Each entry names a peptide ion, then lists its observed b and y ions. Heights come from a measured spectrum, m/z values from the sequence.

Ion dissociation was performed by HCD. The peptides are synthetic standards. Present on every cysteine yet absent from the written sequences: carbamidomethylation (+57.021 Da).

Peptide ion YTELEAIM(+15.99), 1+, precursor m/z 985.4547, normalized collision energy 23
166.053 [11] "y1"
265.118 [2] "b2"
279.137 [15] "y2"
350.174 [24] "y3"
394.161 [8] "b3"
479.217 [20] "y4"
507.245 [12] "b4"
592.301 [12] "y5"
636.288 [32] "b5"
707.325 [100] "b6"
721.344 [6] "y6"
820.409 [76] "b7"
822.391 [1] "y7"

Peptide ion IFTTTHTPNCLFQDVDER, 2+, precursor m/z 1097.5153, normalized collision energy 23
304.162 [82] "y2"
518.257 [17] "y4"
701.362 [39] "b6"
802.409 [82] "b7"
815.868 [37] "y13^2"
908.411 [9] "y7"
916.915 [15] "y15^2"
967.439 [37] "y16^2"
1392.621 [100] "y11"
1493.669 [34] "y12"
1890.869 [10] "b16"

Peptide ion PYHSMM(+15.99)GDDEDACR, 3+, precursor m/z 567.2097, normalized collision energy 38
175.119 [45] "y1"
243.111 [11] "b4^2"
261.123 [7] "b2"
308.631 [14] "b5^2"
335.150 [29] "y2"
382.149 [12] "b6^2"
398.182 [19] "b3"
406.187 [100] "y3"
485.214 [44] "b4"
521.214 [89] "y4"
525.686 [10] "b9^2"
616.255 [18] "b5"
650.256 [44] "y5"
765.283 [47] "y6"
937.332 [29] "y8"

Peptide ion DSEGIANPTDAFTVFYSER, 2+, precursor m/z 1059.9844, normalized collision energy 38
175.119 [53] "y1"
203.066 [30] "b2"
304.162 [3] "y2"
332.109 [14] "b3"
389.130 [69] "b4"
391.194 [26] "y3"
502.214 [11] "b5"
554.257 [29] "y4"
573.251 [4] "b6"
701.325 [55] "y5"
800.394 [25] "y6"
901.441 [40] "y7"
1048.510 [36] "y8"
1119.547 [77] "y9"
1234.574 [26] "y10"
1335.622 [11] "y11"
1432.674 [100] "y12"
1546.717 [18] "y13"
1617.754 [16] "y14"

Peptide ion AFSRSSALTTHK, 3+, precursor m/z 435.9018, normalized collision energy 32
147.113 [18] "y1"
193.113 [1] "y3^2"
219.113 [9] "b2"
243.637 [4] "y4^2"
284.172 [38] "y2"
300.179 [4] "y5^2"
318.659 [1] "b6^2"
335.698 [2] "y6^2"
354.177 [1] "b7^2"
379.214 [3] "y7^2"
385.219 [18] "y3"
422.730 [2] "y8^2"
461.243 [4] "b9^2"
462.246 [7] "b4"
486.267 [44] "y4"
500.780 [3] "y9^2"
544.296 [100] "y10^2"
549.278 [3] "b5"
580.296 [2] "b11^2"
599.351 [14] "y5"
617.831 [50] "y11^2"
636.310 [20] "b6"
670.388 [4] "y6"
707.347 [40] "b7"
757.420 [1] "y7"
820.431 [5] "b8"
844.452 [4] "y8"
1022.527 [1] "b10"